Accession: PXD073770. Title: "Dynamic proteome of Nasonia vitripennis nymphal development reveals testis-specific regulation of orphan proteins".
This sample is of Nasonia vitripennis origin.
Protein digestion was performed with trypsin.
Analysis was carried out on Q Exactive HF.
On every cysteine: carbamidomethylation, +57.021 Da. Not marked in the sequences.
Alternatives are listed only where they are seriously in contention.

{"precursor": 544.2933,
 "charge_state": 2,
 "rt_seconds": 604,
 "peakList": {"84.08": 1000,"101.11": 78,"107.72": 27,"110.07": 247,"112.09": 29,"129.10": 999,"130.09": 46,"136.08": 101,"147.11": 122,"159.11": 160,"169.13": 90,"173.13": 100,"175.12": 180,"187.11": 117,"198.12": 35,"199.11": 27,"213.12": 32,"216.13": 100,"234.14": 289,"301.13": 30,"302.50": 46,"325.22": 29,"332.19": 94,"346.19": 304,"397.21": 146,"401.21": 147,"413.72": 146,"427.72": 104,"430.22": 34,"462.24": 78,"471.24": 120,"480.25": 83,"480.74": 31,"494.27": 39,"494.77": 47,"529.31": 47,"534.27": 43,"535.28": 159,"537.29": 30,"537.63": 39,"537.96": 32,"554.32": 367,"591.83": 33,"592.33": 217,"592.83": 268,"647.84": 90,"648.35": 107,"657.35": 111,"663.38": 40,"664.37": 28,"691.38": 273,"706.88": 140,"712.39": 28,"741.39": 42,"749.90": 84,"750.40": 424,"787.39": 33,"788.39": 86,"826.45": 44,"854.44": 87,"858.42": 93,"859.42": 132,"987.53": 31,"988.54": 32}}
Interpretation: RIFHHYSK
ID confidence: 99%
Not ruled out: none close
PTMs: none
Theoretical neutral mass: 1086.5723 Da
Error: -0.2 ppm
Explained intensity: 57%
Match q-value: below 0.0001
Protein match: Uncharacterized protein (100118565, A0A7M6UW47)
Location: 424-431
Precursor neutral mass: 1086.572 Da
Stretches of unproven order: R1-H4
Peak labels: 84.08 = K-NH3 immonium, 101.11 = K immonium, 110.07 = H immonium, 112.09 = R-NH3 immonium, 129.10 = y1-H2O, 130.09 = y1-NH3, 136.08 = Y immonium, 147.11 = y1, 216.13 = y2-H2O, 234.14 = y2, 346.19 = b5++, 397.21 = y3, 427.72 = b6++, 462.24 = b7-H2O++, 471.24 = b7++, 534.27 = y4, 535.28 = parent-H2O++, 537.29 = b4-NH3, 554.32 = b4, 663.38 = a5, 691.38 = b5, 826.45 = a6, 854.44 = b6